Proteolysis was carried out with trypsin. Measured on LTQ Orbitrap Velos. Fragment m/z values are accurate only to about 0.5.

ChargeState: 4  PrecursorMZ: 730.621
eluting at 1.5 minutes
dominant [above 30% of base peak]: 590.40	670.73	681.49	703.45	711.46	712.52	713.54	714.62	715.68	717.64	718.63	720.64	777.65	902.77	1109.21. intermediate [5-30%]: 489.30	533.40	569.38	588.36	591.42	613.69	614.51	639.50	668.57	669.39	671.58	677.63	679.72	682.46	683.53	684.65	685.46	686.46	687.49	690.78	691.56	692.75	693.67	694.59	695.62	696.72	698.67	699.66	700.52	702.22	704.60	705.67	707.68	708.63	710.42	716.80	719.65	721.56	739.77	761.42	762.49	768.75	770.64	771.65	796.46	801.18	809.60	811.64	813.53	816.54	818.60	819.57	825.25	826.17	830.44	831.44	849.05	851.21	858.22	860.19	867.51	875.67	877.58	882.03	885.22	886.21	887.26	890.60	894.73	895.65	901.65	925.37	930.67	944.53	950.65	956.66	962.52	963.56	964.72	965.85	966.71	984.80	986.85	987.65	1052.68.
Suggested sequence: ITQPQIQQTQDVTQDTMFLLGSDALK
Match confidence: 90%
Calculated monoisotopic mass: 2918.4695 Da
Bonds covered: 8 of 25
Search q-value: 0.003
Precursor neutral mass: 2918.455 Da
Interpreted peaks: y5 at 533.40 | y6 at 590.40 | y7 at 703.45 | y8 at 816.54 | y14++ at 770.64 | y16++ at 877.58 | b6 at 681.49 | b7 at 809.60 | b18++ at 1052.68 | b19++ at 1109.21 | y6 isotope at 591.42 | b6 isotope at 682.46 | y7 isotope at 704.60